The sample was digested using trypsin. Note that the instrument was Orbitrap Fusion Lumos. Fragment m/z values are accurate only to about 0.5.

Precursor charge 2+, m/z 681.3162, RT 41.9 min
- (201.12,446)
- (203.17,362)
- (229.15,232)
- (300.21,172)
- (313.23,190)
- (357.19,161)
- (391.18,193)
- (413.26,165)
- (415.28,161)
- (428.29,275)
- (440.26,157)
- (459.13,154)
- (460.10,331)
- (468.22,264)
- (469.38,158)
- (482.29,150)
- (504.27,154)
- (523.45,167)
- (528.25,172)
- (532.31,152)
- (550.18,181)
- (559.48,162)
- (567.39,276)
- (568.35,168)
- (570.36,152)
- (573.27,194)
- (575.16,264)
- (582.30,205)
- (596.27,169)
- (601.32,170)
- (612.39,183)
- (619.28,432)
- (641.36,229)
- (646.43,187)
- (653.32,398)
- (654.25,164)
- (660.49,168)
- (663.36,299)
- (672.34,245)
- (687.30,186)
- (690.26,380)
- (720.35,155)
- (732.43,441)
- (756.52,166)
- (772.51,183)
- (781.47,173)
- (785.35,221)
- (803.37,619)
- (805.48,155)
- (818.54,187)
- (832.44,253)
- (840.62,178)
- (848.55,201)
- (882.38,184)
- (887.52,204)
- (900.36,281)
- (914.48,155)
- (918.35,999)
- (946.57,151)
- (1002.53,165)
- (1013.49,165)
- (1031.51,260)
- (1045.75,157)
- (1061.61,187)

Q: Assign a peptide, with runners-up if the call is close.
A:
#1 DLDDC(cam)LADLQAL	very strong, 99%

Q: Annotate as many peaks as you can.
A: 203.17 y2 +AL; 559.48 y5 +DLQ; 229.15 b2 +DL; 459.13 b4 +DD; 619.28 b5 +C(cam); 732.43 b6 +L; 803.37 b7 +A; 918.35 b8 +D; 1031.51 b9 +L; 313.23 y3-H2O; 612.39 y6-H2O; 601.32 b5-H2O; 785.35 b7-H2O; 900.36 b8-H2O; 1013.49 b9-H2O; 201.12 a2; 672.34 precursor-H2O++